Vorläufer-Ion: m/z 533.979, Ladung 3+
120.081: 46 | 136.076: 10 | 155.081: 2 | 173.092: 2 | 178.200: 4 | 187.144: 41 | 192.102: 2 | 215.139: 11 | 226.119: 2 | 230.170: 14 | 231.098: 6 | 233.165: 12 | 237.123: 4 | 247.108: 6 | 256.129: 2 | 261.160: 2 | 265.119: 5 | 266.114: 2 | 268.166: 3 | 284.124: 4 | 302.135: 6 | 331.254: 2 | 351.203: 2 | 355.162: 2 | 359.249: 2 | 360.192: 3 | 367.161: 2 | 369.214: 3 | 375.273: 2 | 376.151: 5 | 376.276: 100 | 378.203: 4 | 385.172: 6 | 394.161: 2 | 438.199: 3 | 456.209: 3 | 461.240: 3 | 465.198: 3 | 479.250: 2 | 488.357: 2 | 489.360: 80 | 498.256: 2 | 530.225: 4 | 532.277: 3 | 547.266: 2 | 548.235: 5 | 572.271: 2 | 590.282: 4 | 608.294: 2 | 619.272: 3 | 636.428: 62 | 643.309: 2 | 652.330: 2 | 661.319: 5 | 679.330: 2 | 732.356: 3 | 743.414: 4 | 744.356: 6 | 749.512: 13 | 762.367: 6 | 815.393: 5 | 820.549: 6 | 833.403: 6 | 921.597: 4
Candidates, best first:
#1 TLYTEATALFIK[TMT6plex] - near certain, 99%
Chemical formula: C73[13C]4H123N14[15N]O21; Calculated mass: 1598.9123 Da; Explained intensity: 85%; Cleavages seen: 10 of 11; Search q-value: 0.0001; Source protein: Acyl-coenzyme A thioesterase THEM4 (Them4, Q3UUI3); Protein's organism: Mus musculus; Stretches of unproven order: T1-L2
Fragment assignments:
  376.276 y1
  489.360 y2
  636.428 y3
  749.512 y4
  820.549 y5
  921.597 y6
  215.139 b2
  378.203 b3
  479.250 b4
  608.294 b5
  679.330 b6
  359.249 y1-17
  360.192 b3-18
  461.240 b4-18
  590.282 b5-18
  661.319 b6-18
  762.367 b7-18
  833.403 b8-18
  187.144 a2
  155.081 int AT-18
  173.092 int AT
  231.098 int TE
  233.165 int LF-28
  237.123 int YT-28
  247.108 int YT-18
  261.160 int LF
  265.119 int YT
  284.124 int TEA-18
  302.135 int TEA
  376.151 int YTE-18
  394.161 int YTE
  465.198 int YTEA
  120.081 imm. F
  136.076 imm. Y
  230.170 tag ion

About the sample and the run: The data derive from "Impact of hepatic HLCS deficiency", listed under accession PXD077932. Sample: Mus musculus. The protease used was trypsin. The instrument in this experiment was Orbitrap Fusion Lumos; ions were fragmented by HCD.